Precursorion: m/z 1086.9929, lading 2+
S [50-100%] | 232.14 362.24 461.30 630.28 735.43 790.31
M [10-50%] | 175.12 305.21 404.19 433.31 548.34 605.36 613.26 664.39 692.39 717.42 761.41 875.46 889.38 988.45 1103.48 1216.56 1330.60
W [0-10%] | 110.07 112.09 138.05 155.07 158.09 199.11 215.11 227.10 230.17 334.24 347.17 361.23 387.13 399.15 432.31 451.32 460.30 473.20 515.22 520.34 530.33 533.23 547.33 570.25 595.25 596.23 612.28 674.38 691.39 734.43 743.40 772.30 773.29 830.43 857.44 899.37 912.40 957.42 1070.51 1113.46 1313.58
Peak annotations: 175.12 [y1]; 232.14 [y2]; 347.17 [y3]; 404.19 [y4]; 533.23 [y5]; 630.28 [y6]; 790.31 [y7]; 889.38 [y8]; 988.45 [y9]; 1103.48 [y10]; 1216.56 [y11]; 1330.60 [y12]; 362.24 [b1]; 461.30 [b2]; 548.34 [b3]; 605.36 [b4]; 692.39 [b5]; 957.42 [b7]; 1070.51 [b8]; 158.09 [y1-NH3]; 215.11 [y2-NH3]; 515.22 [y5-H2O]; 612.28 [y6-H2O]; 613.26 [y6-NH3]; 772.30 [y7-H2O]; 773.29 [y7-NH3]; 1313.58 [y12-NH3]; 530.33 [b3-H2O]; 674.38 [b5-H2O]; 334.24 [a1]; 433.31 [a2]; 520.34 [a3]; 664.39 [a5]; 199.11 [int PE-CO]; 227.10 [int PE]; 387.13 [int C[Carbamidomethyl]PE]; 399.15 [int PEGD]; 112.09 [imm(R-NH3)]; 305.21 [whole tag]
Likeliest peptide: [TMTpro]-GVSGSC[Trioxidation]NIDVVC[Carbamidomethyl]PEGDGR
Posterior probability: 90%
Other candidates: none
Chemical formula: C79[13C]7H142N24[15N]2O35S2
Theoretical neutral mass: 2171.9748 Da
Precursor error: -1.6 ppm
Intensity explained: 81%
Source protein: Protease 1 (P15636)
Residues: 206-223
Measured neutral mass: 2171.971 Da

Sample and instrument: This sample is of Homo sapiens origin. PC3 cells treated with gemfibrozil or DMSO, heat-challenged at several temperatures, soluble proteins digested, TMT16 labelled and pooled per temperature, fractionated offline, analysed on a Q Exactive. Sample conditions: strain: PC3; fraction: 18. Proteins were cut into peptides with trypsin. Measured on Q Exactive (HCD).